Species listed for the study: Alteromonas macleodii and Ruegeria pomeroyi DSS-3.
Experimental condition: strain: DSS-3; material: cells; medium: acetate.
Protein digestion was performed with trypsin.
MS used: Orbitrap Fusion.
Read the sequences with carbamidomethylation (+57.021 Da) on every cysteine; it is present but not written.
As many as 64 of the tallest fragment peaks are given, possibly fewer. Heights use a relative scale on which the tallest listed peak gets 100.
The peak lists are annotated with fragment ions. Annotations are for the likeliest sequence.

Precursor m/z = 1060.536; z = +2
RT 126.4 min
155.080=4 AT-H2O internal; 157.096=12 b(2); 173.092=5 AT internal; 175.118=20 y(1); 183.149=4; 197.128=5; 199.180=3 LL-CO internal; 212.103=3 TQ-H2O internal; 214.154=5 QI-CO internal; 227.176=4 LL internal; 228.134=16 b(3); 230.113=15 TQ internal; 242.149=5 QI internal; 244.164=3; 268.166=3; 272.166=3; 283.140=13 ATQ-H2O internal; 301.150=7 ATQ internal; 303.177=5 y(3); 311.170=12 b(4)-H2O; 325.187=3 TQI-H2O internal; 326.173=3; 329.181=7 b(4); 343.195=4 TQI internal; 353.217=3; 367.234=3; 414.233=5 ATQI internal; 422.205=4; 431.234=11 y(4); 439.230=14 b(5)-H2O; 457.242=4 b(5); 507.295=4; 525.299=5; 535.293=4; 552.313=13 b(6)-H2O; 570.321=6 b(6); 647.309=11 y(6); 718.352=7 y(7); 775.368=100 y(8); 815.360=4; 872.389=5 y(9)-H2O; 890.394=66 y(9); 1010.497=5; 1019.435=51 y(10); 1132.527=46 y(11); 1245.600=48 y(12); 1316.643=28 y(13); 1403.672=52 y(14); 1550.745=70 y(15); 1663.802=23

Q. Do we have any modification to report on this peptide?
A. Yes - deamidation on N13.

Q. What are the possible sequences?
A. GVATQIFSALLEN(deam)GASEQGAR
Confidence: very strong, 99%
Close rivals: none found

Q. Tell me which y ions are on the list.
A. y1, y3, y4, y6, y7, y8, y9, y10, y11, y12, y13, y14 and y15.